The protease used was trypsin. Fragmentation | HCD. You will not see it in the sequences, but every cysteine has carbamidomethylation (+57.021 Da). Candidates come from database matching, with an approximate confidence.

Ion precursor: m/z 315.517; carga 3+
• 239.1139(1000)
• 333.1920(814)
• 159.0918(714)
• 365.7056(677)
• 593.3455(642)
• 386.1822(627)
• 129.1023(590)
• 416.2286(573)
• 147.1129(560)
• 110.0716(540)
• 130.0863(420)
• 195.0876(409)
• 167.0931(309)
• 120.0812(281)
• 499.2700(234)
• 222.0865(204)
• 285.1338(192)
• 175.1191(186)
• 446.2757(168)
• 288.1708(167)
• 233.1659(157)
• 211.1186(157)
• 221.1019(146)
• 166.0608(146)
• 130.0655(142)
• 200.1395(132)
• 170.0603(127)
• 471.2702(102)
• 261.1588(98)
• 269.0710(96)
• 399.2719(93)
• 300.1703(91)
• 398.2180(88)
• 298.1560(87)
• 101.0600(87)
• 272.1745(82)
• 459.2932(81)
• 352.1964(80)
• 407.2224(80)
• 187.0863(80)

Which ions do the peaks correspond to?
147.1129 is y1, 333.1920 is y2, 446.2757 is y3, 593.3455 is y4, 365.7056 is y5^2, 416.2286 is y6^2, 352.1964 is b3, 499.2700 is b4, 129.1023 is y1-H2O, 130.0863 is y1-NH3, 407.2224 is y6-H2O^2, 471.2702 is a4, 211.1186 is int(TH-CO), 221.1019 is int(TH-H2O), 233.1659 is int(FI-CO), 239.1139 is int(TH), 261.1588 is int(FI), 272.1745 is int(IW-CO), 285.1338 is int(HF), 300.1703 is int(IW), 386.1822 is int(THF), 398.2180 is int(HFI), 110.0716 is imm(H), 120.0812 is imm(F), 159.0918 is imm(W)

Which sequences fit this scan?
1) LTHFIWK (firm, 99%)